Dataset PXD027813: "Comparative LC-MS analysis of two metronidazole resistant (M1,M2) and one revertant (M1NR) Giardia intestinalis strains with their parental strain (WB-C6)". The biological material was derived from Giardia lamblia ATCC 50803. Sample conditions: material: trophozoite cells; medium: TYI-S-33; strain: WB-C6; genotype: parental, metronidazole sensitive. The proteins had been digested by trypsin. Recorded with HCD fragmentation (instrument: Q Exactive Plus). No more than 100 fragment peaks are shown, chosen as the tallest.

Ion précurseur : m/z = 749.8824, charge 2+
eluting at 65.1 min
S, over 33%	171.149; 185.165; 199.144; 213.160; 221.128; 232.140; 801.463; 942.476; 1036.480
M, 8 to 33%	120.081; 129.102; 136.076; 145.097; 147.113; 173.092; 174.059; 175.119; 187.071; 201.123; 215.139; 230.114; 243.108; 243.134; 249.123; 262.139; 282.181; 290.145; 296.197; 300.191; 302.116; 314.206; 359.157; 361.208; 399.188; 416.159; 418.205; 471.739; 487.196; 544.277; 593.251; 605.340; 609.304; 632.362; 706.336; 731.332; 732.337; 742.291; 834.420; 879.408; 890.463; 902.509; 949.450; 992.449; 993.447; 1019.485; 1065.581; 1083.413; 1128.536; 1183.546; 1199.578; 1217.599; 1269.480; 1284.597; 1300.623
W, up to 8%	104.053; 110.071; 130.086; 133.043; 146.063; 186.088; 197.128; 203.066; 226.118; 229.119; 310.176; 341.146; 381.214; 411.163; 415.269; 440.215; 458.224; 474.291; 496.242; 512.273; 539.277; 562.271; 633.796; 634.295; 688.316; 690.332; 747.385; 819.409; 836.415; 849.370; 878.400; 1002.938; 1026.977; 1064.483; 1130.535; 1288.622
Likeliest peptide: VVTAGEPGMLYAYK (confident, 99%)
Modifications: none; Bonds covered: 8 of 13; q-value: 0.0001; Protein's organism: Giardia intestinalis; Residues the ladder does not order: G5-E6, P7-L10
Peak identities:
104.053 → Imm-M
129.102 → y1-H2O
130.086 → y1-NH3
136.076 → Imm-Y
147.113 → y1
171.149 → a2
199.144 → b2
230.114 → internal TAG
282.181 → b3-H2O
300.191 → b3
310.176 → y2
341.146 → internal GEPG
359.157 → internal TAGE
381.214 → y3
471.739 → y8(2+)
539.277 → b6-H2O
544.277 → y4
562.271 → internal PGMLY
942.476 → y8
1128.536 → y10
1199.578 → y11
1300.623 → y12